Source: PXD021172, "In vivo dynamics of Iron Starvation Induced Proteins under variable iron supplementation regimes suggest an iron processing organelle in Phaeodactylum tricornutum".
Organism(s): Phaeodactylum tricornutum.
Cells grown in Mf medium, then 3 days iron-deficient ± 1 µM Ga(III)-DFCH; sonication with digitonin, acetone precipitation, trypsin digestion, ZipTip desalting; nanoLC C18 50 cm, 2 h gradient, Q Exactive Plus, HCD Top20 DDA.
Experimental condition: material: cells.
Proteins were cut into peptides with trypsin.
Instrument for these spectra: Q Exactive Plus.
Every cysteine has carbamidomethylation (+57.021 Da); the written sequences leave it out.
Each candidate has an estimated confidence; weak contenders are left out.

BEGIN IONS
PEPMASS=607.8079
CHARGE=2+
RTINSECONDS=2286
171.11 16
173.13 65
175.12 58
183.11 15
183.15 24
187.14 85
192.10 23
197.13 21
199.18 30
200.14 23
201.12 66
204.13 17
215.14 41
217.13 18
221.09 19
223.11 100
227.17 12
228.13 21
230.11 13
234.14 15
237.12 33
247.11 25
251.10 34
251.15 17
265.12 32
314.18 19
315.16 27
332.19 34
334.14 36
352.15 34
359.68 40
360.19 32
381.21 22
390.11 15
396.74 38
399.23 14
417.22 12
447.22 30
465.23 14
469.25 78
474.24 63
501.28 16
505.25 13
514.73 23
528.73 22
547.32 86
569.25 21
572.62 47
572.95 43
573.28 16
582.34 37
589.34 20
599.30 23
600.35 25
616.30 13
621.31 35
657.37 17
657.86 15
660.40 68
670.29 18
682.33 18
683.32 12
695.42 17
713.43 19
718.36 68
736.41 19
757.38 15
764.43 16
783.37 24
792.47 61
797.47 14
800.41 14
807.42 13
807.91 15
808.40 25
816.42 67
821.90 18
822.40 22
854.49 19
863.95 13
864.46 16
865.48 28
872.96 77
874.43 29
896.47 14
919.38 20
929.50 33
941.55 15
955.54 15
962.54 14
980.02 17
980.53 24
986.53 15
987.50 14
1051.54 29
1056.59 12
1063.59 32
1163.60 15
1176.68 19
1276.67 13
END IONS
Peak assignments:
m/z 234.14: y_2 +SK
m/z 381.21: y_3 +F
m/z 764.43: y_7
m/z 865.48: y_8 +T
m/z 1051.54: y_10 +GE
m/z 221.09: b_2 +YG
Likeliest peptide: YGETNGLVFSK
How sure: 90%
Elemental formula: C55H83N13O18 | Calculated monoisotopic mass: 1213.5979 Da | Error: +2.8 ppm | Explained intensity: 5% | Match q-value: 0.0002 | Neutral mass: 1213.601 Da